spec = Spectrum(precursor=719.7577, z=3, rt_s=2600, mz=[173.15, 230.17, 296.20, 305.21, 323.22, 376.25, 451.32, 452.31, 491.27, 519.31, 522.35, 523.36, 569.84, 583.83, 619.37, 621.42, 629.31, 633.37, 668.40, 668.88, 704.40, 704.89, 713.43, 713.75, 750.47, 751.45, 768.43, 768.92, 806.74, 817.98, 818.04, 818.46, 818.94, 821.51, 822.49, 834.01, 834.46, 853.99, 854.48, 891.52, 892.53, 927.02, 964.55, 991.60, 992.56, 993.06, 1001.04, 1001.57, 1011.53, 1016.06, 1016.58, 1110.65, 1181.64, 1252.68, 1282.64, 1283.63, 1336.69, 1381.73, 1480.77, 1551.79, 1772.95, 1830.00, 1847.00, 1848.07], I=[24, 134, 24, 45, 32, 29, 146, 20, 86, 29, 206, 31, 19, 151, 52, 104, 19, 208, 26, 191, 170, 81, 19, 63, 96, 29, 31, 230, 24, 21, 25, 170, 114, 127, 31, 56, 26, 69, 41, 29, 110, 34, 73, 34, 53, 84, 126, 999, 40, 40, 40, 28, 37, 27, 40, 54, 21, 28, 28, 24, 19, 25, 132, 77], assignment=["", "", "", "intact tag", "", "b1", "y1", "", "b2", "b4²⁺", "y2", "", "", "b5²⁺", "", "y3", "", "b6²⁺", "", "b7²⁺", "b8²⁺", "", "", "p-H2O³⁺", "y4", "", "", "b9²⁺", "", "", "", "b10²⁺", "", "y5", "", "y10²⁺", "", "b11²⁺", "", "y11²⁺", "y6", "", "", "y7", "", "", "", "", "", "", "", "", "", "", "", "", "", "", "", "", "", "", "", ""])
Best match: (tmtpro)-ADK(tmtpro)NEVAAEVAK(tmtpro)
Conf.: 99%
PTMs: a TMTpro tag on the N-terminus, a TMTpro tag on K3 and a TMTpro tag on K12
Elemental formula: C76[13C]21H164N18[15N]6O29
Protein's organism: Homo sapiens
Neutral mass: 2156.251 Da

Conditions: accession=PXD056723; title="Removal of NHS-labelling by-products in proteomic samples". Species listed for the study: Homo sapiens and Bos taurus. Proteins were cut into peptides with trypsin. Spectra from Orbitrap Ascend, fragmentation method HCD.